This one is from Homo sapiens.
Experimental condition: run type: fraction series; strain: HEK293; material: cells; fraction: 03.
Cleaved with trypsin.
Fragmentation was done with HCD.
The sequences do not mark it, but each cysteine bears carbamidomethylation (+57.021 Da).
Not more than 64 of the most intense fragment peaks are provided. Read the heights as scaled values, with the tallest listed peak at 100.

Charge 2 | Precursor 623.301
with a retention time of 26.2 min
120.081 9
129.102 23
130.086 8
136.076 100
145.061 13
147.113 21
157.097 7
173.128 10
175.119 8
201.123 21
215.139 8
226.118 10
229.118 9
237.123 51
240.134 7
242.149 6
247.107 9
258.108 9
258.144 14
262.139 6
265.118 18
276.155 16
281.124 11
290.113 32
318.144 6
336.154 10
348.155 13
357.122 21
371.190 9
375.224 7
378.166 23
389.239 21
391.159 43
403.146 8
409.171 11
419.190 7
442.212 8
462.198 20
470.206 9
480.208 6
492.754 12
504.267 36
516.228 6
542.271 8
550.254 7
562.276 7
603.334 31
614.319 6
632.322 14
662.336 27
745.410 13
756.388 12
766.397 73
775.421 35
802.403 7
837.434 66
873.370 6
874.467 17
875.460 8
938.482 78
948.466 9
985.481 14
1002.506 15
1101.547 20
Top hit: (+43.01)-TYTAYVDLEK, 99%
Formula: C56H84N12O20
Theoretical neutral mass: 1244.5925 Da
Backbone bonds with an ion: 9 of 9
Protein: Tyrosine--tRNA ligase, cytoplasmic (YARS1, P54577)
Protein's organism: Homo sapiens
Measured neutral mass: 1244.587 Da
Order taken from the database: none
Annotation:
* 129.102 = y1-H2O
* 130.086 = y1-NH3
* 136.076 = Y immonium
* 145.061 = b1
* 147.113 = y1
* 201.123 = internal-DL-CO
* 229.118 = internal-DL
* 237.123 = internal-YT-CO
* 247.107 = internal-YT-H2O
* 258.144 = y2-H2O
* 265.118 = internal-YT
* 276.155 = y2
* 290.113 = b2-H2O
* 318.144 = internal-YTA-H2O
* 336.154 = internal-YTA
* 378.166 = internal-YVD
* 389.239 = y3
* 391.159 = b3-H2O
* 409.171 = b3
* 462.198 = b4-H2O
* 480.208 = b4
* 504.267 = y4
* 542.271 = y9-H2O(2+)
* 603.334 = y5
* 766.397 = y6
* 837.434 = y7
* 938.482 = y8
* 1101.547 = y9